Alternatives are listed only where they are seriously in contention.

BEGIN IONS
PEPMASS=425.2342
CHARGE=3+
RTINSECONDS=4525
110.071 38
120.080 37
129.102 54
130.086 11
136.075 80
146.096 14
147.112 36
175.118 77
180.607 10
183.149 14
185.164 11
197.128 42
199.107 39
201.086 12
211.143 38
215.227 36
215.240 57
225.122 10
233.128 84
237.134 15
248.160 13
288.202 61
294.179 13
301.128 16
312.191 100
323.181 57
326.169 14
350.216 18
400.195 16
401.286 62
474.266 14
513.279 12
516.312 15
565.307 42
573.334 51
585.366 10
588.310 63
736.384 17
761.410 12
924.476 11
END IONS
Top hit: IVHYSTGDLLR
Certainty: almost certain, 99%
Alternative assignments: -
Chemical formula: C57H92N16O17; Calculated monoisotopic mass: 1272.6826 Da; Explained intensity: 35%; Backbone bonds with an ion: 7 of 10; Stretches of unproven order: I1-H3, S5-T6
Labelled peaks:
y1: 175.118
y2: 288.202
y3: 401.286
y4: 516.312
y5: 573.334
y7: 761.410
y8: 924.476
b3: 350.216
b4: 513.279
a2: 185.164
int(VHY): 400.195
imm(H): 110.071
imm(Y): 136.075

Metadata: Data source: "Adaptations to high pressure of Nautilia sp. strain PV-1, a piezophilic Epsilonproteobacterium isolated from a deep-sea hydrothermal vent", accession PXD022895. Derived from Nautilia sp. PV-1. Conditions of this sample: strain: PV-1; material: cells; genome: NZ_CP026530. The proteins had been digested by trypsin. Instrument used: Q Exactive HF.